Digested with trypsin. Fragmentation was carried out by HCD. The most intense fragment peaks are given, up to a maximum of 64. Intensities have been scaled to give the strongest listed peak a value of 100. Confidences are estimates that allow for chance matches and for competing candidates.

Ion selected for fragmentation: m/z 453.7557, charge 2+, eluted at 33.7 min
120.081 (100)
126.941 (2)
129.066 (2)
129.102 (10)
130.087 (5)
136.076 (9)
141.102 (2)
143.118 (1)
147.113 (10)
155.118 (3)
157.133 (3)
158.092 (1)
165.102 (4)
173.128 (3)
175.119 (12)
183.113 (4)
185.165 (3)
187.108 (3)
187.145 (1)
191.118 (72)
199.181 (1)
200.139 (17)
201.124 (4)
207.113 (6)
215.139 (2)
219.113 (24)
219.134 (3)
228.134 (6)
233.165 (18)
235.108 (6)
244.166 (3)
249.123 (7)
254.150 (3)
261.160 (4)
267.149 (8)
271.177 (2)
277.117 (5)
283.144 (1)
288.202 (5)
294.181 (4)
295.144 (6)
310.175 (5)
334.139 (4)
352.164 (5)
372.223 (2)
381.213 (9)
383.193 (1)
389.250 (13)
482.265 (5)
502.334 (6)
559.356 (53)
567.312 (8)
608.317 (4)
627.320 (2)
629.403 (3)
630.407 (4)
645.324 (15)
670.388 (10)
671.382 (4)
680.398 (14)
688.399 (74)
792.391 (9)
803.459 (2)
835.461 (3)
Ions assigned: {"F immonium": 120.081, "y6": 688.399, "a2": 191.118, "y5": 559.356, "b2": 219.113, "y3": 389.250, "y1": 175.119, "y6-18": 670.388, "FE-28 internal": 249.123, "y4": 502.334, "FE internal": 277.117, "y2": 288.202, "FEG internal": 334.139, "y7": 835.461, "y2-17": 271.177, "y3-17": 372.223, "IT internal": 215.139, "y1-17": 158.092, "IT-28 internal": 187.145}
Call: AFEGITLR, 0.99
Mods: none | Calculated monoisotopic mass: 905.4971 Da | Precursor error: -0.2 ppm | Share of listed intensity explained: 62% | Bond coverage: 7 of 7 | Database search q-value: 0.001 | Precursor neutral mass: 905.497 Da